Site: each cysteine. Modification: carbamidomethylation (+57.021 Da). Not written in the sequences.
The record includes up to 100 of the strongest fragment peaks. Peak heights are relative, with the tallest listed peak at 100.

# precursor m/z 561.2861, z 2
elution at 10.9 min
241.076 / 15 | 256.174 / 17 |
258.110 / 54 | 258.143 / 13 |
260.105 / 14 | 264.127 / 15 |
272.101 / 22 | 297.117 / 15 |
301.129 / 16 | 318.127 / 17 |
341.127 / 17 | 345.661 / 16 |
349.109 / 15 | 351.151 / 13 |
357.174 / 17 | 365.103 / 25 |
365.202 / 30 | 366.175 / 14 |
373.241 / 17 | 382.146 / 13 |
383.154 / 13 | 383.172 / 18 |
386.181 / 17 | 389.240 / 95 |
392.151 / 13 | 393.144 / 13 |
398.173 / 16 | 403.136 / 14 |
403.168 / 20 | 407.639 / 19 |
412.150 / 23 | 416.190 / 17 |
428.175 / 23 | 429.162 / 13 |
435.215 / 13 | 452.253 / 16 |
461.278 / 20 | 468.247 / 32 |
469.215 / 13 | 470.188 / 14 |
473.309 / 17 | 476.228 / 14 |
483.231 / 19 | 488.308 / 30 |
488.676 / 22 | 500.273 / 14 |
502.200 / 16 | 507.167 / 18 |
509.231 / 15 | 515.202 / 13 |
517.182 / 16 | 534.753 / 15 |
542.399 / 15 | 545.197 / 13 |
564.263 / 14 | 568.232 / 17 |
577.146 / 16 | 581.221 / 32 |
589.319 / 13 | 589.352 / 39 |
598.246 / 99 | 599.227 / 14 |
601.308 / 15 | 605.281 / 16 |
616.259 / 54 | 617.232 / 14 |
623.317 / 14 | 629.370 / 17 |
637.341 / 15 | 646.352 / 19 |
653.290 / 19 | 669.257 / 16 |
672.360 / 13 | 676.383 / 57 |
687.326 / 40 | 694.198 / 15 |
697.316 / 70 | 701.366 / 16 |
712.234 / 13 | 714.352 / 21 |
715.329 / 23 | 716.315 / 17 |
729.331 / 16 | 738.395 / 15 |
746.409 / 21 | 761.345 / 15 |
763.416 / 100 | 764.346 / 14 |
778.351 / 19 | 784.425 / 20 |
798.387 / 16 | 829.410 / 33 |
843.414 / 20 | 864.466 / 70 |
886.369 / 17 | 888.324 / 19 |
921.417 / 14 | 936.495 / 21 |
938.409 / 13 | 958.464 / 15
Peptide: QETSSTVLEK
How sure: secure, 99%
Mass error: -3.1 ppm
Explained intensity: 30%
Bonds covered: 6 of 9
Protein match: Ig-like domain-containing protein (A0A8K9X7Z5)
Position in protein: 78-87
Residues the ladder does not order: Q1-E2, L8-K10
Assignments: b2 at 258.11 | y2-H2O at 258.14 | internal ETS at 318.13 | y3 at 389.24 | b4-H2O at 428.18 | b4-NH3 at 429.16 | y4 at 488.31 | b5-H2O at 515.20 | y5 at 589.35 | b6-H2O at 616.26 | b6-NH3 at 617.23 | y6 at 676.38 | b7-H2O at 715.33 | b7-NH3 at 716.32 | y7 at 763.42 | b8-NH3 at 829.41 | y8 at 864.47

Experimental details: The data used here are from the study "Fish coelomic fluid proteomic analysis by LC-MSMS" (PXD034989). The protease here was trypsin. Measurements were performed with timsTOF Pro as the instrument.